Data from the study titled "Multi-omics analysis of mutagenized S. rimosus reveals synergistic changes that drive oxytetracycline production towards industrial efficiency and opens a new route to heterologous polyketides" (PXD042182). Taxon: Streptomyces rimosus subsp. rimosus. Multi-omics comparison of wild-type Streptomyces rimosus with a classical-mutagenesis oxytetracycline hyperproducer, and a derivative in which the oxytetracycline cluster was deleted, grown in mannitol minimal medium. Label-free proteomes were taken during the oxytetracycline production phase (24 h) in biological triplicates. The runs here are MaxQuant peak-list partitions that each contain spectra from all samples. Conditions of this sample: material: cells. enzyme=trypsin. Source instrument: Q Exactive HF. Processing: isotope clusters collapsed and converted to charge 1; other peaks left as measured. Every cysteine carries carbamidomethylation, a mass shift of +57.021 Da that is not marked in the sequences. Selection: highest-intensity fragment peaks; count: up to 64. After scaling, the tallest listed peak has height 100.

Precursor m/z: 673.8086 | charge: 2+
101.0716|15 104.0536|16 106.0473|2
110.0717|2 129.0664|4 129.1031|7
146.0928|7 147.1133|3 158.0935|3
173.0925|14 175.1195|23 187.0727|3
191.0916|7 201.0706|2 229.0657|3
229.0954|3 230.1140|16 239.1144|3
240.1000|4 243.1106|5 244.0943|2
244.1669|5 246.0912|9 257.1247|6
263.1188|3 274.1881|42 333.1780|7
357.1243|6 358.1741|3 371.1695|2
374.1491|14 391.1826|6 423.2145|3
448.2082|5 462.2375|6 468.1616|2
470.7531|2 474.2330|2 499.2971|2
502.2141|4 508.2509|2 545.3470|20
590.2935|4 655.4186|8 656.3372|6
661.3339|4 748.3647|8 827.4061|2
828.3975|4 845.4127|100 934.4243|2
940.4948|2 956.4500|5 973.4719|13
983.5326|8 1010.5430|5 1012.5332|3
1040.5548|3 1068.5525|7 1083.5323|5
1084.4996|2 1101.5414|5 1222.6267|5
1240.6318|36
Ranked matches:
- MNQQPSAQATDR [firm, 99%]
Matched intensity: 54% | Cleavages seen: 8 of 11 | Protein: Polyphosphate kinase (ppk, A0ABY3Z0C2) | Protein positions: 34-45 | Protein's organism: Streptomyces rimosus | Cleavage: one end was not made by the enzyme | Order not shown by the fragments: M1-N2, A9-D11
Matched peaks:
mz,ion
101.0716,immonium Q
104.0536,immonium M
158.0935,y_1-NH3
173.0925,int AT
175.1195,y_1
229.0657,b_2-NH3
243.1106,int NQ
246.0912,b_2
257.1247,int QQ
357.1243,b_3-NH3
358.1741,int SAQA
371.1695,int NQQ
374.1491,b_3
423.2145,y_8^2
462.2375,y_4
502.2141,b_4
590.2935,y_5
661.3339,y_6
748.3647,y_7
827.4061,y_8-H2O
828.3975,y_8-NH3
845.4127,y_8
956.4500,y_9-NH3
973.4719,y_9
1083.5323,y_10-H2O
1084.4996,y_10-NH3
1101.5414,y_10